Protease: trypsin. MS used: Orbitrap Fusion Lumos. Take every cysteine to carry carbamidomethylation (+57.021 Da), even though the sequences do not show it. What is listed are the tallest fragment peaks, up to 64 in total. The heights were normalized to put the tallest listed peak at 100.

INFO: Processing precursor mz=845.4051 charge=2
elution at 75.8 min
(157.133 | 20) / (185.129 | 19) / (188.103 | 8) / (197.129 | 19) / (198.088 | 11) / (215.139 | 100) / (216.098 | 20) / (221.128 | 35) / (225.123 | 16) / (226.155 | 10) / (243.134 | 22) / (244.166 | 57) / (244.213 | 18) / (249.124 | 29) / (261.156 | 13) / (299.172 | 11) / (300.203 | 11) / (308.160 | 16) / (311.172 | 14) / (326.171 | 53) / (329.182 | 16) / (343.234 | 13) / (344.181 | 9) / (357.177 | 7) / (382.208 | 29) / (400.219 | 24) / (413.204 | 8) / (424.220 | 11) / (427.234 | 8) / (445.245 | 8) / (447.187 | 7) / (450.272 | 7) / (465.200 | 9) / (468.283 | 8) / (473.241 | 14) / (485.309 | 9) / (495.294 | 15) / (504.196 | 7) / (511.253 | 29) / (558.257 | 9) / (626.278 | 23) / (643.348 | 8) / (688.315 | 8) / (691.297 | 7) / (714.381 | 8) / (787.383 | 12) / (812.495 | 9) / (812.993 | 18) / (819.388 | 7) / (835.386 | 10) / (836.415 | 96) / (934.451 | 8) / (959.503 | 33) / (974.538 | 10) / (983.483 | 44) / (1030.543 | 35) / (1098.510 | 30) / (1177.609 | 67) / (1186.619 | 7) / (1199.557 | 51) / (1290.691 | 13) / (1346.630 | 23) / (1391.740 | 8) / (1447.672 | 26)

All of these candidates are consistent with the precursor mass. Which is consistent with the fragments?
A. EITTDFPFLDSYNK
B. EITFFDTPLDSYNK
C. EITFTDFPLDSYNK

The peptide is EITFTDFPLDSYNK (C). Totals of matched b and y ions: 9 for A, 10 for B and 12 for C.

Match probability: 0.99
Explained peaks:
| m/z | ion |
|---|---|
| 261.156 | y_2 |
| 424.220 | y_3 |
| 511.253 | y_4 |
| 626.278 | y_5 |
| 836.415 | y_7 |
| 983.483 | y_8 |
| 1098.510 | y_9 |
| 1199.557 | y_10 |
| 1346.630 | y_11 |
| 1447.672 | y_12 |
| 243.134 | b_2 |
| 344.181 | b_3 |
| 819.388 | y_7-NH3 |
| 225.123 | b_2-H2O |
| 326.171 | b_3-H2O |
| 473.241 | b_4-H2O |
| 215.139 | a_2 |
| 221.128 | internal TF-CO |
| 249.124 | internal TF |
| 413.204 | internal PLDS |
| 465.200 | internal TFTD |
Probably co-isolated: ALNTLFALSSEAEVPK (2+, m/z 845.46): b_2 185.129, y_2 244.166, b_3 299.172, y_3 343.234, b_4 400.219, y_9 959.503, y_10 1030.543, y_11 1177.609, y_12 1290.691, y_13 1391.740